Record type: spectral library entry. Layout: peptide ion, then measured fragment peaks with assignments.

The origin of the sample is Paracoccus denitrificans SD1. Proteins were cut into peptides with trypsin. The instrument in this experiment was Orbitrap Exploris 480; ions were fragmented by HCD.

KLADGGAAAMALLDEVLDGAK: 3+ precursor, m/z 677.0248
156.47 67
157.13 77
168.23 56
199.18 135
222.71 67
229.12 75 LD internal
245.08 104 DE internal
258.08 60
275.17 282 y3
378.20 70 b9^2
390.20 139 y4
443.73 112 b10^2
503.28 123 y5
535.78 76 b12^2
565.83 65
565.91 78
595.15 99
602.35 138 y6
668.48 78
684.37 94 b8
731.39 140 y7
755.40 679 b9
831.20 79
846.42 999 y8
886.44 481 b10
952.46 70
957.48 699 b11
959.50 646 y9
1015.31 86
1021.32 82
1052.22 84
1070.58 247 b12
1071.57 121
1072.59 262 y10
Confidence: near certain

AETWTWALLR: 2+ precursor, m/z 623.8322
86.10 367 Imm-L/I
97.36 132
102.06 109 Imm-E
104.05 77
110.07 101
112.09 30 Imm-R-NH3
120.08 229
129.07 60
129.10 31
130.07 253
132.08 54
136.08 33
155.08 97
159.09 338 Imm-W
173.09 397 a2
175.12 595 y1
187.09 53
201.09 523 b2
217.14 140
245.13 45
260.14 244 TW-CO internal
284.12 58 b3-H2O
288.13 212 TW internal
288.20 110 y2
302.13 193 b3
360.15 90
401.29 73 y3
442.21 29
470.20 60 b4-H2O
472.32 272 y4
514.79 94 y8-H2O^2
605.30 56
606.29 54
658.40 481 y5
689.35 27
759.45 999 y6
802.45 48
945.53 431 y7
1001.52 95
1046.58 368 y8
Confidence: near certain